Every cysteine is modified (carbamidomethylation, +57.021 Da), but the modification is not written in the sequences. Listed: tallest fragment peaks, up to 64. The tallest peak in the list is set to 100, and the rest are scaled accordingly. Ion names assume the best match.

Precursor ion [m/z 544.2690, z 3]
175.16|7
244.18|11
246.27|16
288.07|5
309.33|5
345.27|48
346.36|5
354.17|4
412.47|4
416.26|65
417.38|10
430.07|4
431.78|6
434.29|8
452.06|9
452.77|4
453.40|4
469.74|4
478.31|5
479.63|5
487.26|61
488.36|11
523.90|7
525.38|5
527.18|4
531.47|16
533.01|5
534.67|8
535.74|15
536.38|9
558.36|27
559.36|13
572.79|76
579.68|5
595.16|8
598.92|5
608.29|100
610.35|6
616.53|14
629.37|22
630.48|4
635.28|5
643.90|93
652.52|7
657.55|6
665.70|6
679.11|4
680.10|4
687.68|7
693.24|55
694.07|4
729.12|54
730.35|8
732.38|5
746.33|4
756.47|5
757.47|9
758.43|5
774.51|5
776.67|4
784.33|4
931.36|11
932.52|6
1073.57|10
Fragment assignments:
ion	m/z
y1+	175.16
y2+	246.27
y3+	345.27
y4+	416.26
y5+	487.26
y5++	244.18
y6+	558.36
y7+	629.37
y9+	757.47
b5+	536.38
b7+	746.33
b9+	931.36
b11+	1073.57
b12++	572.79
b13++	608.29
b14++	643.90
b15++	693.24
b16++	729.12
b4-H3PO4+	309.33
b10-H3PO4++	452.77
b12-H3PO4++	523.90
y7+ iso1	630.48
y9+ iso1	758.43
b9+ iso1	932.52
Likeliest peptide: AAS[Phospho]PEPLQGAAAAAVAR (confidence 0.99)
Theoretical neutral mass: 1629.7876 Da
Intensity explained: 73%
Measured neutral mass: 1629.785 Da
Order taken from the database: A1-E5, P6-L7

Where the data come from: Experimental condition: organism: Chlamydomonas reinhardtii; material: cells; genotype: wild type; medium: photoautotrophic, nitrogen-deficient, air with 5% CO2. Digest: trypsin. The mass spectrometer used for acquisition was LTQ Orbitrap. MS2 resolution: low (0.5 m/z tolerance).